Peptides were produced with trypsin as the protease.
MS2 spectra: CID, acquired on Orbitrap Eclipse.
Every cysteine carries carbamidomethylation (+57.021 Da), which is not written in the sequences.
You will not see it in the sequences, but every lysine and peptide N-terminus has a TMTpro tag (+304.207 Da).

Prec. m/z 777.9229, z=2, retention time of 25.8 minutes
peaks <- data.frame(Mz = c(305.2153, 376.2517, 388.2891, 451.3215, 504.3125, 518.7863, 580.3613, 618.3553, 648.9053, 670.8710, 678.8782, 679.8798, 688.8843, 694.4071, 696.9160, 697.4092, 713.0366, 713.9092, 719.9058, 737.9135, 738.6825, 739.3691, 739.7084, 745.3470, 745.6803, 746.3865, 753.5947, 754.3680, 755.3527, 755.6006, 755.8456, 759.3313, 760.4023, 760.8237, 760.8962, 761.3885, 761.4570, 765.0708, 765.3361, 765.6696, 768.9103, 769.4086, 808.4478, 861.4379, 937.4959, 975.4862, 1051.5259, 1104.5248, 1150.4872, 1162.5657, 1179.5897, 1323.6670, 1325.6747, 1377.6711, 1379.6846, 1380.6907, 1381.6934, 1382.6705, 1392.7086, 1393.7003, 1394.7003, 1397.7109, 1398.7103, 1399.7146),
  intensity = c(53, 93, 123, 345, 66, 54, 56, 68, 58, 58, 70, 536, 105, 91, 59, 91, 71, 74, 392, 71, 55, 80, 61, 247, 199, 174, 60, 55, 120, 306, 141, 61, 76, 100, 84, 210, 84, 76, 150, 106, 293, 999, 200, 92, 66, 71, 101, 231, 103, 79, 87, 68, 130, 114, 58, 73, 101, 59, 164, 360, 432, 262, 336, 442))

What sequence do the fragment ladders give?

A neutral mass of 1553.831 Da follows from the precursor at m/z 777.9229 with charge 2+.

y ladder, read from the C-terminal end, beginning with water plus a proton (19.018):
y1 451.3215: +432.3037 = K(+304.21)
y2 580.3613: +129.0398 = E
y3 694.4071: +114.0458 = N
y4 808.4478: +114.0407 = N
y5 937.4959: +129.0481 = E
y6 1051.5259: +114.0300 = N
y7 1179.5897: +128.0638 = Q
Final y -> MH+: 375.25 = A with the terminal +304.21

b ladder, starting at 1.007 for a proton, read from the N-terminus:
b1 376.2517: +375.2444 = A with the terminal +304.21
b2 504.3125: +128.0608 = Q
b3 618.3553: +114.0428 = N
b5 861.4379: +243.0826 = a gap that fits D + Q, or E + N, or G + W (order open)
b6 975.4862: +114.0483 = N
b7 1104.5248: +129.0386 = E
Gap from the last b ion to MH+ - H2O: 432.30 = K(+304.21)

So the match is AQNENNEK, and its mass works out to 1553.829 Da.

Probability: 99%
Assigned peaks:
m/z 305.22: tag ion
m/z 376.25: b1
m/z 451.32: y1
m/z 504.31: b2
m/z 580.36: y2
m/z 618.36: b3
m/z 694.41: y3
m/z 768.91: precursor-H2O++
m/z 769.41: precursor-NH3++
m/z 808.45: y4
m/z 861.44: b5
m/z 937.50: y5
m/z 975.49: b6
m/z 1051.53: y6
m/z 1104.52: b7
m/z 1162.57: y7-NH3
m/z 1179.59: y7